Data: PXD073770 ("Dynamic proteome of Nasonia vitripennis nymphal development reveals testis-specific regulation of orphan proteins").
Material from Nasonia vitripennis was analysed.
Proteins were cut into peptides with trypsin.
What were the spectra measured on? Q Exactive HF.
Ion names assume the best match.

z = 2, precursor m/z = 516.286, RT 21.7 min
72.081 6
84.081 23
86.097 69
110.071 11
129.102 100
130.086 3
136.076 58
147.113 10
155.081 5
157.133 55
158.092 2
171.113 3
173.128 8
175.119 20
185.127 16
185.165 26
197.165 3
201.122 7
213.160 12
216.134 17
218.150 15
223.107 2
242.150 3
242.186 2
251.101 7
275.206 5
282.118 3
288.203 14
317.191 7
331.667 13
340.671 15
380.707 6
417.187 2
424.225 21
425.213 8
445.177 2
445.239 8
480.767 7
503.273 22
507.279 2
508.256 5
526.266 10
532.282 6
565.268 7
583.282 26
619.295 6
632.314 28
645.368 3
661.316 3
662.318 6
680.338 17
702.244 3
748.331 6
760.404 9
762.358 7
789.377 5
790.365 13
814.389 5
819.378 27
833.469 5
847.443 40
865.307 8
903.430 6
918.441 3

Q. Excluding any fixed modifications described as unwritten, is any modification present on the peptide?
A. Negative.

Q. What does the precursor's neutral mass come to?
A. The m/z less the proton mass (1.00728), all multiplied by 2, is 1030.557 Da.

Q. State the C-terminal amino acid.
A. R (arginine).

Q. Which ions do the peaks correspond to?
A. y(1) +R at 175.119, y(3) +AA at 317.191, y(4) +W at 503.273, y(5) +E at 632.314, y(6) +K at 760.404, y(6) 2+ at 380.707, y(7) +S at 847.443, y(7) 2+ at 424.225, y(8) 2+ +I at 480.767, b(2) +AI at 185.127, y(1)-NH3 at 158.092, a(2) at 157.133, p-H2O 2+ at 507.279, immonium K-NH3 at 84.081, immonium L/I at 86.097

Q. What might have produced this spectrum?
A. AISKEWAAR (prob. 0.99)

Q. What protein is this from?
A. Citrate synthase (A0A7M7QBU2), residues 135 to 143 (other genes whose proteins hold it: 1).